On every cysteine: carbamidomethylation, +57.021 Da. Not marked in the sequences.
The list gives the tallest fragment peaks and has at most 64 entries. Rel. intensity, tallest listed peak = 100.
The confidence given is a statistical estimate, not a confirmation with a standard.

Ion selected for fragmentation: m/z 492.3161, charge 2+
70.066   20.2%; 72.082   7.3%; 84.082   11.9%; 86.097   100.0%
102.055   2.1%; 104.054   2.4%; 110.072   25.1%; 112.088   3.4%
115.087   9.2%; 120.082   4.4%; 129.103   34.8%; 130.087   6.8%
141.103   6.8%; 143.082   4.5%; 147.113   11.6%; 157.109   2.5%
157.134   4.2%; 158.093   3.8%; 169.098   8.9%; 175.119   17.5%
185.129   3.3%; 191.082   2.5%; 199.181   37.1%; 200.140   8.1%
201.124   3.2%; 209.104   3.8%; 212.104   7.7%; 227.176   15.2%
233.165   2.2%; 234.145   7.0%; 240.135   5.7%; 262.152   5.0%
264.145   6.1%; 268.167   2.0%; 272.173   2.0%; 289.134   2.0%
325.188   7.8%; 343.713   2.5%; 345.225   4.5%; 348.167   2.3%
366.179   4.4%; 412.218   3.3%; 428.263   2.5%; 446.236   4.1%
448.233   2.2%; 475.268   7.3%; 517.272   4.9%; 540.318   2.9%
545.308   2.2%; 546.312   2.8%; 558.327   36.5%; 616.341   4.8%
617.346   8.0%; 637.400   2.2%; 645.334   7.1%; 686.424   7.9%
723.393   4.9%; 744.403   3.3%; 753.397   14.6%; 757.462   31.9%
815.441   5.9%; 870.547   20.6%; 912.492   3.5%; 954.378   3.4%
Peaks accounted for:
- 147.113: y1 +K
- 234.145: y2 +S
- 558.327: y5 +PNI
- 686.424: y6 +K
- 343.713: y6²⁺
- 757.462: y7 +A
- 870.547: y8 +L
- 227.176: b2 +IL
- 637.400: b6
- 129.103: y1-H2O
- 130.087: y1-NH3
- 540.318: y5-H2O
- 199.181: a2
- 157.134: int. LA-CO
- 185.129: int. LA
- 200.140: int. AK
- 201.124: int. IS
- 212.104: int. PN
- 325.188: int. PNI
- 412.218: int. PNIS
- 70.066: Imm-P
- 84.082: Imm-K-NH3
- 86.097: Imm-L/I
Assignment: ILAKPNISK
Reliability: 0.99
Error: +0.1 ppm; Explained intensity: 64%; Backbone bonds with an ion: 7 of 8; Protein match: Chemotaxis protein (SRIMR7_24215, A0ABY3Z641); Location: 212-220; Species: Streptomyces rimosus; Measured neutral mass: 982.618 Da; Order taken from the database: P5-N6

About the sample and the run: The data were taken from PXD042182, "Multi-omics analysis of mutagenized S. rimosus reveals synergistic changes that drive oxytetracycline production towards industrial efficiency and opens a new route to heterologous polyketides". The sample analysed here came from Streptomyces rimosus subsp. rimosus. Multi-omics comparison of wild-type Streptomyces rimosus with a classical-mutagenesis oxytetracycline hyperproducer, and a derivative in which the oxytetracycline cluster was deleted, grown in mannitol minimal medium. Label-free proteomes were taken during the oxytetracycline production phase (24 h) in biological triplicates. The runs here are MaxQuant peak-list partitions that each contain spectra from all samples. Experimental condition: material: cells. Proteins were digested with trypsin. The instrument used was Q Exactive HF. Fragments with a clear isotope pattern were recalculated as singly charged ions.